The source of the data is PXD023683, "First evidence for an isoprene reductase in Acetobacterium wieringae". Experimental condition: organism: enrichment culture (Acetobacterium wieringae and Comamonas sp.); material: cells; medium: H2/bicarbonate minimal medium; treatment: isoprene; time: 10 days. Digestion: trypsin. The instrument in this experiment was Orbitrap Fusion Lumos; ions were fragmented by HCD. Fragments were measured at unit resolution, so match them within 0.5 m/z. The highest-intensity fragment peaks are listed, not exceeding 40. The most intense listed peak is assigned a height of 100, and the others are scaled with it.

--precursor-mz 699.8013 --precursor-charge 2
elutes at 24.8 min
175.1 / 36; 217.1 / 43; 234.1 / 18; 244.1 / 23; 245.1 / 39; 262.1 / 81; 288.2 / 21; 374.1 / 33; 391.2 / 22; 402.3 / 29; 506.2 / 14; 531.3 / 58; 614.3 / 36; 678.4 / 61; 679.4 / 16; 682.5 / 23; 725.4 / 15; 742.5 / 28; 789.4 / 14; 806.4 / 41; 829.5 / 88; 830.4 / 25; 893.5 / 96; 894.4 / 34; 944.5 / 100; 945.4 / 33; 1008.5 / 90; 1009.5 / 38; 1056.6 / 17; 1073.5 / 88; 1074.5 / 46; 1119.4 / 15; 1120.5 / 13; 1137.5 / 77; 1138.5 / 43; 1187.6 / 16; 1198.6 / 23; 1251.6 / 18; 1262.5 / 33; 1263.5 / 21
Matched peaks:
mz,ion
175.1,y1
288.2,y2
402.3,y3
531.3,y4
678.4,y5
806.4,y6
893.5,y7
1008.5,y8
1137.5,y9
1251.6,y10
262.1,b2
391.2,b3
506.2,b4
789.4,y6-NH3
1119.4,y9-H2O
244.1,b2-H2O
245.1,b2-NH3
374.1,b3-NH3
234.1,a2
679.4,y5 M+1
894.4,y7 M+1
1009.5,y8 M+1
1138.5,y9 M+1
Peptide call: FNEDSQM[Oxidation]ENIR
Probability: 0.99
Modifications: oxidation on M7 | Monoisotopic mass: 1397.5881 Da | Bonds covered: 10 of 10 | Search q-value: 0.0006